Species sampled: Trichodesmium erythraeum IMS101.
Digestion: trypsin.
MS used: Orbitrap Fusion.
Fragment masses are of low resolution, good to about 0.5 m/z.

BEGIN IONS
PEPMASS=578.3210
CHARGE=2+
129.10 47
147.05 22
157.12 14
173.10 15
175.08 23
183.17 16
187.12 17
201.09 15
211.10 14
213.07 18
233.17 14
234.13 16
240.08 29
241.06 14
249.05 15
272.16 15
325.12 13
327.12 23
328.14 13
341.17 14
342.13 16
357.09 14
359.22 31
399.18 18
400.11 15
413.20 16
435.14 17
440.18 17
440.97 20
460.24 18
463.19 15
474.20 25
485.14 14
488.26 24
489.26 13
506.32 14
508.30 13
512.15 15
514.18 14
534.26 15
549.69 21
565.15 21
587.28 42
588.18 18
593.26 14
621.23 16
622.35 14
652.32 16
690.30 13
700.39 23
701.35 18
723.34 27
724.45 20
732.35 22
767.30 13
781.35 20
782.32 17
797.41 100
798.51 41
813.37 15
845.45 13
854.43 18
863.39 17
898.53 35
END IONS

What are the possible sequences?
EQTPIIDLAR
Chance of being right: 99%

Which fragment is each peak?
{"157.12": "y1-H2O+", "175.08": "y1+", "240.08": "b2-H2O+", "341.17": "y3-H2O+ or b3-H2O+", "342.13": "b3-NH3+ or y3-NH3+", "359.22": "y3+", "399.18": "y7++", "474.20": "y4+", "587.28": "y5+", "588.18": "y5+ isotope", "700.39": "y6+", "797.41": "y7+", "798.51": "y7+ isotope", "898.53": "y8+"}

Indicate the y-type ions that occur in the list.
y1, y3, y4, y5, y6, y7 and y8.

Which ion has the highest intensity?
It is y7+ at m/z 797.41: the last 7 residues (PIIDLAR), charge 1+.